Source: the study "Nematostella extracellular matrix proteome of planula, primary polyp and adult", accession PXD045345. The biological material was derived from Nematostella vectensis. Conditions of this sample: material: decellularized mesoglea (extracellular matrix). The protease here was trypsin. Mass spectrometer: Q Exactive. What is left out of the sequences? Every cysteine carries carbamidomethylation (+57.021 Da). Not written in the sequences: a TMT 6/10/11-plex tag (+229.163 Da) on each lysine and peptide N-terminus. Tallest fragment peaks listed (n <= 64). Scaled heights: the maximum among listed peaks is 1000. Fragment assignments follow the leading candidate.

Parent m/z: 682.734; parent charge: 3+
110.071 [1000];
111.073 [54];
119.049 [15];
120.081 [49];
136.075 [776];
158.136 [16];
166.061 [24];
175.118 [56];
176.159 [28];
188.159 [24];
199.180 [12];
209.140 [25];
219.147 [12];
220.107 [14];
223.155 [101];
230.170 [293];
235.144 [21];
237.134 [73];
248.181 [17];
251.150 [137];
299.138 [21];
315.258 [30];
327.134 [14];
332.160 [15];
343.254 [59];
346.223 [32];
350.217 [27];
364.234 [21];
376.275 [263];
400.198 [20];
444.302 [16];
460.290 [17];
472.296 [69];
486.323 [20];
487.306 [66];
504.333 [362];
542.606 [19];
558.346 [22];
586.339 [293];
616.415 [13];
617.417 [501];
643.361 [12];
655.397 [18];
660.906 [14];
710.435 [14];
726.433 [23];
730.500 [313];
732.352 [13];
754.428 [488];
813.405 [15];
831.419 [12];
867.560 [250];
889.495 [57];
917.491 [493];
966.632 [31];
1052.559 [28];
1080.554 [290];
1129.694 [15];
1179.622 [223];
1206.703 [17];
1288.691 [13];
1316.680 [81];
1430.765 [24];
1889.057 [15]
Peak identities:
* 376.275 = y1 +K
* 504.333 = y2 +Q
* 617.417 = y3 +I
* 730.500 = y4 +L
* 867.560 = y5 +H
* 966.632 = y6 +V
* 1129.694 = y7 +Y
* 343.254 = b1 +I
* 472.296 = b2 +E
* 586.339 = b3 +N
* 754.428 = b5 +PA
* 917.491 = b6 +Y
* 1080.554 = b7 +Y
* 1179.622 = b8 +V
* 1316.680 = b9 +H
* 486.323 = y2-H2O
* 487.306 = y2-NH3
* 315.258 = a1
* 444.302 = a2
* 558.346 = a3
* 726.433 = a5
* 889.495 = a6
* 1052.559 = a7
* 1288.691 = a9
* 209.140 = internal VH-CO
* 223.155 = internal HL-CO
* 237.134 = internal VH
* 251.150 = internal HL
* 299.138 = internal YY-CO
* 327.134 = internal YY
* 332.160 = internal PAY
* 350.217 = internal VHL
* 364.234 = internal HLI
* 400.198 = internal YVH
* 110.071 = immonium H
* 136.075 = immonium Y
* 230.170 = intact tag
* 111.073 = immonium H 13C
ID: IENPAYYVHLIQK 0.99
Modified residues: only the fixed ones; Formula: C91[13C]8H154N20[15N]2O24; Calculated mass: 2045.1715 Da; Matched intensity: 93%; Bond coverage: 11 of 12; From protein: Glycine N-methyltransferase (NEMVEDRAFT_v1g173936, A7SSQ7); Protein's organism: Nematostella vectensis